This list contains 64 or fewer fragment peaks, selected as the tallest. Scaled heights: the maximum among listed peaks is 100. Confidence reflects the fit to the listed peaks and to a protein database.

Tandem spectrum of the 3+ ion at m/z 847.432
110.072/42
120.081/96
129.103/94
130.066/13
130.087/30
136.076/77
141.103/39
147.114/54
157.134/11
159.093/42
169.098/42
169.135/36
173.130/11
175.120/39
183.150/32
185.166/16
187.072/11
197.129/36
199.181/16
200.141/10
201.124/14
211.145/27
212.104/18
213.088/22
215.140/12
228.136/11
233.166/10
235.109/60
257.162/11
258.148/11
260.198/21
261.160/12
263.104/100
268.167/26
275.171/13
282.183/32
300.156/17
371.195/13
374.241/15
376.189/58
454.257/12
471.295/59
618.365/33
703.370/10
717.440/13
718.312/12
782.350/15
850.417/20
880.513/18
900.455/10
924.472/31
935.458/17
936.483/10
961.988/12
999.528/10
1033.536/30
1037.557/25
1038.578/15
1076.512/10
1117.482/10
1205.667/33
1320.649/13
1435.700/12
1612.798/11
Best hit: DFLVPVAWYEDGSRPGYTIVQK
Confidence: 90%
Modifications: none | Chemical formula: C119H174N28O34 | Calculated monoisotopic mass: 2539.2747 Da | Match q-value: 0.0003
Ions assigned: 263.104 = b2, 120.081 = imm(F), 129.103 = y1-H2O, 136.076 = imm(Y), 235.109 = a2, 376.189 = b3, 147.114 = y1, 159.093 = imm(W), 1205.667 = y11, 1033.536 = y18++, 130.087 = y1-NH3, 268.167 = PVA internal, 935.458 = y16++, 374.241 = y3, 275.171 = y2, 257.162 = y2-H2O, 258.148 = y2-NH3, 1612.798 = y14

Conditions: Peptides were produced with trypsin as the protease. Fragmentation by HCD.